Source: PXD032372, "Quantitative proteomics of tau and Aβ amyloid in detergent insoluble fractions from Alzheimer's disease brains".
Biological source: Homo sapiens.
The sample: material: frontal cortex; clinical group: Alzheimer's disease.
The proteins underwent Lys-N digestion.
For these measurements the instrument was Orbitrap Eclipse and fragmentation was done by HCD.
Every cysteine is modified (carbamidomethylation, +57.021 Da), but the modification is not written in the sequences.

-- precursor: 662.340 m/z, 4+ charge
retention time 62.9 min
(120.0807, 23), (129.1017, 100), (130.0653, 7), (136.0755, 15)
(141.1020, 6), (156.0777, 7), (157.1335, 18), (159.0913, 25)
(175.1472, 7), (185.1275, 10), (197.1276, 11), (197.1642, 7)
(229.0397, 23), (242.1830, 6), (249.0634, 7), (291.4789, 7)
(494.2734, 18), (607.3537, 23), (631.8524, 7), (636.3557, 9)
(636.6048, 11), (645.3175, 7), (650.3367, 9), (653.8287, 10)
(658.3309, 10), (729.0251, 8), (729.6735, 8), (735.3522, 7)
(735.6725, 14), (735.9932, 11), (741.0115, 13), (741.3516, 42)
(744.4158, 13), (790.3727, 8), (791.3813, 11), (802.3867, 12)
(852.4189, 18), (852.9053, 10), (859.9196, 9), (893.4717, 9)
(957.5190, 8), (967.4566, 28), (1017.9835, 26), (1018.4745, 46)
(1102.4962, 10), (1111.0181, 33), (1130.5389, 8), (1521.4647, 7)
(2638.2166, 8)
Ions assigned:
y4 494.2734
y5 607.3537
y6 744.4158
y14^2 852.4189
y16^2 967.4566
y16^3 645.3175
y17^2 1017.9835
y18^2 1111.0181
y18^3 741.0115
y20^3 802.3867
b2 242.1830
y18-NH3^2 1102.4962
Y immonium 136.0755
W immonium 159.0913
Call: KIAIWTTECENREAVTHIGRVY
Confidence in the match: 0.90
Other contenders: nothing close
Molecular formula: C116H184N34O35S; Calculated mass: 2645.3384 Da; Explained intensity: 33%; Cleavages seen: 8 of 21; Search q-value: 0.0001; Organism: Homo sapiens; Precursor neutral mass: 2645.331 Da; Order not fixed by the main ion series: K1-I2, A3-I4, T7-E8, C9-T16, G19-Y22